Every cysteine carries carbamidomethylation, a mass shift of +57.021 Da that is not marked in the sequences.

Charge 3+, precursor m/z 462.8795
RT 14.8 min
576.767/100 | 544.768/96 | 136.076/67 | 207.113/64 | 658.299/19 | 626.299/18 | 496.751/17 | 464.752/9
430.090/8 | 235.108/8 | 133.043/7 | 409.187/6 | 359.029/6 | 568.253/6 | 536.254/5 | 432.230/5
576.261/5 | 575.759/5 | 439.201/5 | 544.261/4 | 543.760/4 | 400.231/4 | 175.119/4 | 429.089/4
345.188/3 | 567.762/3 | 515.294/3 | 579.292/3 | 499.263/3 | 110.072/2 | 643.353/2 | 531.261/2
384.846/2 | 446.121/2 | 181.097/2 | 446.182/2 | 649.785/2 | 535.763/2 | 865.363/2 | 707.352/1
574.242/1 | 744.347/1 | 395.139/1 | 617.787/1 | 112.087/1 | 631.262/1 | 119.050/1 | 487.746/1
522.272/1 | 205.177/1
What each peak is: 576.767: y9(2+); 544.768: y9-CH4SO(2+); 136.076: imm Y; 207.113: a2; 658.299: y10(2+); 626.299: y10-CH4SO(2+); 496.751: y8(2+); 464.752: y8-CH4SO(2+); 235.108: b2; 133.043: imm C(cam); 409.187: y3; 568.253: y9-NH3(2+); 432.230: y7(2+); 439.201: y10(3+); 400.231: y7-CH4SO(2+); 175.119: y1; 345.188: y3-CH4SO; 567.762: y9-H2O(2+); 515.294: y5-CH4SO; 579.292: y5; 643.353: y6-CH4SO; 384.846: y9(3+); 446.182: CER internal; 649.785: y10-NH3(2+); 865.363: b7; 707.352: y6; 574.242: CERQ internal; 395.139: b3; 112.087: imm R-NH3; 487.746: y8-H2O(2+); 522.272: y4
Best hit: AYCERQGLSM(+15.99)R (firm, 99%)
Mods: oxidation on M10
Molecular formula: C55H91N19O19S2
Monoisotopic mass: 1385.6180 Da
Explained intensity: 88%
Bond coverage: 9 of 10
Neutral mass: 1385.617 Da

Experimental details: This one is from Homo sapiens. Protease for the digest: trypsin. Tandem mass spectra were obtained by HCD.